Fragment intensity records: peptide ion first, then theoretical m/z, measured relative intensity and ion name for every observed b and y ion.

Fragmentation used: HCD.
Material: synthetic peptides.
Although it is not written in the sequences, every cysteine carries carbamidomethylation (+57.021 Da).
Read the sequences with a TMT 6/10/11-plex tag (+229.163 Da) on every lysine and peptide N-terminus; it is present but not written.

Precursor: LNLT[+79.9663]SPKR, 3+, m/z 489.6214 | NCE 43
<pre>
    175.119 : 27.0 (y1)
    315.218 : 5.0 (y3^2)
    343.254 : 18.0 (b1)
    358.734 : 6.0 (y4^2)
    457.297 : 100.0 (b2)
    570.381 : 14.0 (b3)
    629.430 : 1.0 (y3)
    716.462 : 1.0 (y4)
</pre>

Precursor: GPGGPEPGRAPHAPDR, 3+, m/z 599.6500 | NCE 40
<pre>
    175.119 : 100.0 (y1)
    287.192 : 19.0 (b1)
    290.146 : 1.0 (y2)
    298.151 : 6.0 (y5^2)
    346.677 : 7.0 (y6^2)
    384.244 : 1.0 (b2)
    387.199 : 20.0 (y3)
    441.266 : 7.0 (b3)
    458.236 : 16.0 (y4)
    460.246 : 1.0 (y8^2)
    488.757 : 1.0 (y9^2)
    498.287 : 55.0 (b4)
    517.783 : 21.0 (b9^2)
    537.284 : 68.0 (y10^2)
    553.301 : 8.0 (b10^2)
    595.295 : 7.0 (y5)
    601.828 : 4.0 (b11^2)
    650.331 : 3.0 (y12^2)
    670.357 : 27.0 (b12^2)
    678.842 : 2.0 (y13^2)
    692.347 : 39.0 (y6)
    705.876 : 11.0 (b13^2)
    707.353 : 3.0 (y14^2)
    724.383 : 68.0 (b6)
    755.879 : 12.0 (y15^2)
    763.385 : 21.0 (y7)
    811.915 : 27.0 (b15^2)
    878.457 : 4.0 (b8)
    1073.560 : 2.0 (y10)
</pre>

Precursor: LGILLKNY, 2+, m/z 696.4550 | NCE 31
<pre>
    182.081 : 9.0 (y1)
    343.254 : 42.0 (b1)
    400.276 : 25.0 (b2)
    513.360 : 50.0 (b3)
    548.897 : 54.0 (b6^2)
    605.918 : 61.0 (b7^2)
    626.444 : 45.0 (b4)
    653.382 : 42.0 (y3)
    739.528 : 30.0 (b5)
    766.466 : 43.0 (y4)
    879.550 : 65.0 (y5)
    992.634 : 19.0 (y6)
    1049.656 : 100.0 (y7)
</pre>